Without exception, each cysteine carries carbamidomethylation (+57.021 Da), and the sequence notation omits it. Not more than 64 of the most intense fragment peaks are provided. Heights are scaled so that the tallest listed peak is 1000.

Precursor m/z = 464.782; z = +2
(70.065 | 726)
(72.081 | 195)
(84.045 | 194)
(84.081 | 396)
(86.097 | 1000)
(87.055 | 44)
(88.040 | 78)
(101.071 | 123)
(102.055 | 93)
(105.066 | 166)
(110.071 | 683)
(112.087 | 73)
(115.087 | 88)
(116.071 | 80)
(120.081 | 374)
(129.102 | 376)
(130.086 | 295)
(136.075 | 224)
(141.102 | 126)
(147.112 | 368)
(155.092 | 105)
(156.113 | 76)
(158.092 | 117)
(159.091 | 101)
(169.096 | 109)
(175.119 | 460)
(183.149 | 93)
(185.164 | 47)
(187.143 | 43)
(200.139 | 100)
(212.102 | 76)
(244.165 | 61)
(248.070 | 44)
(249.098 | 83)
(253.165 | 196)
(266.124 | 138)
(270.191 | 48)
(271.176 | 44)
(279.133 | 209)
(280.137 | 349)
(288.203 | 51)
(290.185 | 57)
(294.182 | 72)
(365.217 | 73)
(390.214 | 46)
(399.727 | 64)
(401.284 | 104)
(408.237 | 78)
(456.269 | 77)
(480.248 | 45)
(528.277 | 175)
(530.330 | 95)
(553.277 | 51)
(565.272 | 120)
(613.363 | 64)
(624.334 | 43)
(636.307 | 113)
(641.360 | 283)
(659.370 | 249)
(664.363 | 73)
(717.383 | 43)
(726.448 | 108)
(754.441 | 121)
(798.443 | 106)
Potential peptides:
1. LREELLR (prob. 0.50)
2. LREELIR (prob. 0.50)
Leucine and isoleucine cannot be told apart here.
Fragment ions for the first candidate: 84.05 is Imm-E-H2O; 86.10 is Imm-L/I; 102.06 is Imm-E; 112.09 is Imm-R-NH3; 158.09 is y(1)-NH3; 175.12 is y(1); 253.17 is b(2)-NH3; 270.19 is b(2); 271.18 is y(2)-NH3; 288.20 is y(2); 399.73 is y(6)-NH3(2+); 401.28 is y(3); 408.24 is y(6)(2+); 456.27 is parent-NH3(2+); 528.28 is b(4); 530.33 is y(4); 613.36 is a(5); 624.33 is b(5)-NH3; 641.36 is b(5); 659.37 is y(5); 726.45 is a(6); 754.44 is b(6); 798.44 is y(6)-NH3
Likely interfering peptide: HQALDAFK/2 at m/z 465.25, with 147.11 is y(1); 266.12 is b(2); 294.18 is y(2); 365.22 is y(3); 565.27 is b(5); 636.31 is b(6); 664.36 is y(6)

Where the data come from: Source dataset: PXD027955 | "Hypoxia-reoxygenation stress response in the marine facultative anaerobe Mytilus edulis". Sampled organism(s): Mytilus edulis. Recorded for this sample: material: digestive gland mitochondria; extract: phosphoprotein enrichment; treatment: hypoxia-reoxygenation (10 min anoxia, 15 min reoxygenation). Proteolytic enzyme: trypsin. Acquisition was done on Q Exactive.